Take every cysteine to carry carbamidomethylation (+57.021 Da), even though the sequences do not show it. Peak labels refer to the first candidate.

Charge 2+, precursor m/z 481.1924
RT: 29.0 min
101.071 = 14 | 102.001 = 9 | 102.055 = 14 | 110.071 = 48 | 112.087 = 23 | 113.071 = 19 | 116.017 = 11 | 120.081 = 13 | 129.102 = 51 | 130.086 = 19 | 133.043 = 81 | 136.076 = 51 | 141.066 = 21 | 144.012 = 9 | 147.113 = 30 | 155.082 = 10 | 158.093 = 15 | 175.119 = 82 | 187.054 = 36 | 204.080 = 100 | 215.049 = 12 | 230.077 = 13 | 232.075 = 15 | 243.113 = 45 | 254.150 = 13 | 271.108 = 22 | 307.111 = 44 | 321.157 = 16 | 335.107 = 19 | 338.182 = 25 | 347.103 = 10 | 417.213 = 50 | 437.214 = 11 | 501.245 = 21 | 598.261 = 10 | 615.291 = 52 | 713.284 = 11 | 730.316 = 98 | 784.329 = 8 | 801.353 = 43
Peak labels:
y1 +R: 175.119
y2 +Y: 338.182
y3 +Y: 501.245
y4 +N: 615.291
y5 +D: 730.316
y6 +A: 801.353
b2 +CA: 232.075
b3 +D: 347.103
y1-NH3: 158.093
y2-NH3: 321.157
y4-NH3: 598.261
y5-NH3: 713.284
y6-NH3: 784.329
a1: 133.043
a2: 204.080
internal DN: 230.077
imm R-NH3: 112.087
imm Y: 136.076
Sequence: CADNYYR [probable]
Modified residues: only the fixed ones | Formula: C40H56N12O14S | Precursor mass error: -5.9 ppm | From protein: Zonadhesin-like (A0A8R2R4Q9) | Measured neutral mass: 960.370 Da | Order not shown by the fragments: none

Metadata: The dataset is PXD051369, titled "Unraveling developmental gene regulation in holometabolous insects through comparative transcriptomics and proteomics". Species of origin: Bombyx mori. Sample details: material: whole animal; time: egg, freshly laid (white); stage: egg. The protease used was trypsin. The instrument was Orbitrap Exploris 480, and the fragmentation method was HCD.